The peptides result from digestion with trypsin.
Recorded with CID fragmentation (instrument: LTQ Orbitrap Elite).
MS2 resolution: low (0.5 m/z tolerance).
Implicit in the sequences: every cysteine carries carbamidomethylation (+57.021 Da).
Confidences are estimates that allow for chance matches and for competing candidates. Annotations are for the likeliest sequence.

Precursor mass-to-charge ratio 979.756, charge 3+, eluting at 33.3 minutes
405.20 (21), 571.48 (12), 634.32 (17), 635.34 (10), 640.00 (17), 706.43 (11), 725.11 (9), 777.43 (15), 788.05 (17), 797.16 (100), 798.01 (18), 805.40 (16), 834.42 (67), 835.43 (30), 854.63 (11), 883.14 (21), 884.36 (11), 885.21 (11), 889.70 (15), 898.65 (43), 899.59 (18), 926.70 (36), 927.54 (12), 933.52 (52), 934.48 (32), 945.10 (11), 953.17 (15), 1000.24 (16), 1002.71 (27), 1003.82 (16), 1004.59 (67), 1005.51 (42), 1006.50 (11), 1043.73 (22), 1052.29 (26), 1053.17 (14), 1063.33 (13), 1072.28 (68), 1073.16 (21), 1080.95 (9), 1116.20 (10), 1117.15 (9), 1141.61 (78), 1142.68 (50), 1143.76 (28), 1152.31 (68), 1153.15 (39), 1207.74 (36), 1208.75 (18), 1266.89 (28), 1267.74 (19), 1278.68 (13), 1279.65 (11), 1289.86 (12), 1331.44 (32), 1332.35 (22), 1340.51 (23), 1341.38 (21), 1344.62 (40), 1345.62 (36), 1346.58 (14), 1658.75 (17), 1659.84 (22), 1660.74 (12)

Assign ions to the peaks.
y3 +ETR = 405.20, y5 +WD = 706.43, y6 +A = 777.43, y7 +G = 834.42, y8 +V = 933.52, y9 +A = 1004.59, y10 +H = 1141.61, y10 2+ = 571.48, y11 +H = 1278.68, y13 2+ +GL = 725.11, y15 2+ +GS = 797.16, y16 2+ +D = 854.63, y17 2+ +G = 883.14, y18 2+ +S = 926.70, y19 2+ +F = 1000.24, y21 2+ +GS = 1072.28, y22 2+ +C = 1152.31, y24 2+ +FQ = 1289.86, y25 2+ +T = 1340.51, b16 = 1659.84, b17 2+ +H = 898.65, b21 2+ = 1080.95, y15-H2O 2+ = 788.05, y20 2+ or b20-H2O 2+ = 1043.73, b25 2+ or y25-H2O 2+ = 1331.44, y7 M+1 = 835.43, y8 M+1 = 934.48, y9 M+1 = 1005.51, y10 M+1 = 1142.68, y11 M+1 = 1279.65, b16 M+1 = 1660.74

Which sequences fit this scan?
(pyro)-QFTFQCGSFSGDGSGLHHAVGAWDETR
Conf.: 0.99

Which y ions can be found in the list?
y3, y5, y6, y7, y8, y9, y10, y11, y13, y15, y16, y17, y18, y19, y21, y22, y24 and y25.

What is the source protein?
Lipoprotein (MXAN_2710, Q1D8U6, Myxococcus xanthus), residues 153 to 179.

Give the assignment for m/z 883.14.
The peak at m/z 883.14 is the ion y17 2+, which here means the last 17 residues (GDGSGLHHAVGAWDETR), charge 2+.